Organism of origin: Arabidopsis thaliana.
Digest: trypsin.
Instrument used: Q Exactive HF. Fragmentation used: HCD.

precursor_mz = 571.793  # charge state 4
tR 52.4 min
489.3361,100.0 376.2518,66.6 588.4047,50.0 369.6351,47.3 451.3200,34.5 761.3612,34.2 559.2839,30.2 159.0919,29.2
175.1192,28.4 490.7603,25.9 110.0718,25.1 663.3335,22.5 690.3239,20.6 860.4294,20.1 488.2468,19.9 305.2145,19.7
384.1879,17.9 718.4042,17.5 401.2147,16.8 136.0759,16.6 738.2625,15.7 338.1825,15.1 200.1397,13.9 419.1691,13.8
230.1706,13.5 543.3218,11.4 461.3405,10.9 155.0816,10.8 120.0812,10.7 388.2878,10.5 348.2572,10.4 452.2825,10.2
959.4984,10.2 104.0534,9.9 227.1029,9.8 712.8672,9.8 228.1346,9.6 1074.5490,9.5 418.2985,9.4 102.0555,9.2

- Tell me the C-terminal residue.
  Arginine, i.e. R.

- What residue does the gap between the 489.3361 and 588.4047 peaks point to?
  The interval measures 99.0686 and matches valine (V), residue mass 99.0684.

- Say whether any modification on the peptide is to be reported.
  Yes, it has a TMTpro tag on the N-terminus and carbamidomethylation on C6.

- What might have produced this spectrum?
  {"(+304.21)-ALVPGC(+57.02)GGGHDVVAMASPER": "very strong"}

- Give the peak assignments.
  imm. E: 102.06
imm. M: 104.05
imm. H: 110.07
internal PG: 155.08
y1: 175.12
internal PE: 227.10
cleaved tag: 305.21
a1: 348.26
b1: 376.25
y3-NH3: 384.19
y3: 401.21
a2: 461.34
y4: 488.25
b2: 489.34
y5: 559.28
b3: 588.40
b11^2: 663.33
y6: 690.32
b12^2: 712.87
y7: 761.36
y8: 860.43
y9: 959.50

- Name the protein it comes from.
  Thiocyanate methyltransferase 1 (HOL1, Q0WP12), residues 70 to 89 (not unique: other genes encoding it, 1).

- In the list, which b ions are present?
  b1, b2, b3, b11 and b12.